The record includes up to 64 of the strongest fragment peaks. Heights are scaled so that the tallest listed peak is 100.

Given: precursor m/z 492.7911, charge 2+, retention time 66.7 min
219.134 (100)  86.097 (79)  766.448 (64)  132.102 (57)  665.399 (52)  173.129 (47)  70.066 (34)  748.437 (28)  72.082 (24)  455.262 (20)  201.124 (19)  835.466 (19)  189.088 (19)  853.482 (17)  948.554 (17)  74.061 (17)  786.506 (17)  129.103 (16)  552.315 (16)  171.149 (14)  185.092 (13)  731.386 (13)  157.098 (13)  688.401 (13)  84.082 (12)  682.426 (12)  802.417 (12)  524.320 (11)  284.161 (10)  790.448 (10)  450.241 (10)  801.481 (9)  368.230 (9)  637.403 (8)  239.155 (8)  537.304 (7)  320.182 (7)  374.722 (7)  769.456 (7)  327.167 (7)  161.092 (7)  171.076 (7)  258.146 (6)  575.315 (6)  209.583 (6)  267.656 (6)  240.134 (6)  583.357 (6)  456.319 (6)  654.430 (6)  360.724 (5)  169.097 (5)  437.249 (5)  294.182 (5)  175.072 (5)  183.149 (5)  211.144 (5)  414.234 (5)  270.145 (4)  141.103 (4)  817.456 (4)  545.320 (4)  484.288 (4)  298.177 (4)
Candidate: KPAASPLTSL [confident, 99%]
Modifications: none; Elemental formula: C44H77N11O14; Mass error: +2.5 ppm; Backbone bonds with an ion: 6 of 9; From protein: La-related protein 4B (LARP4B, Q92615); Organism: Homo sapiens
Assigned peaks: 70.07 Imm-P; 74.06 Imm-T; 84.08 Imm-K-NH3; 86.10 Imm-L/I; 132.10 y1; 141.10 internal-PA-CO; 157.10 internal-SP-CO; 161.09 internal-TS-CO; 169.10 internal-PA; 171.08 internal-TS-H2O; 183.15 internal-PL-CO; 185.09 internal-SP; 189.09 internal-TS; 201.12 y2-H2O; 211.14 internal-PL; 219.13 y2; 240.13 internal-PAA; 267.66 b6-H2O 2+; 298.18 internal-SPL; 320.18 y3; 327.17 internal-PAAS; 368.23 b4; 374.72 b8-H2O 2+; 437.25 b5-H2O; 455.26 b5; 524.32 a6; 537.30 internal-PAASPL; 552.32 b6; 637.40 a7; 665.40 b7; 748.44 b8-H2O; 766.45 b8; 835.47 b9-H2O; 853.48 b9

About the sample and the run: The sample under study is from Homo sapiens. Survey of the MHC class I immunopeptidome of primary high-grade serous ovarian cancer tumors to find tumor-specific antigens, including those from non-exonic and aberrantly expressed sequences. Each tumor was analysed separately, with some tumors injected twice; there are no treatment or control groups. The sample: material: ovarian tumor tissue; clinical group: high-grade serous ovarian carcinoma; extract: MHC class I immunoprecipitated peptides (W6/32). Proteolytic digestion was not part of the sample preparation. The instrument in this experiment was Q Exactive HF.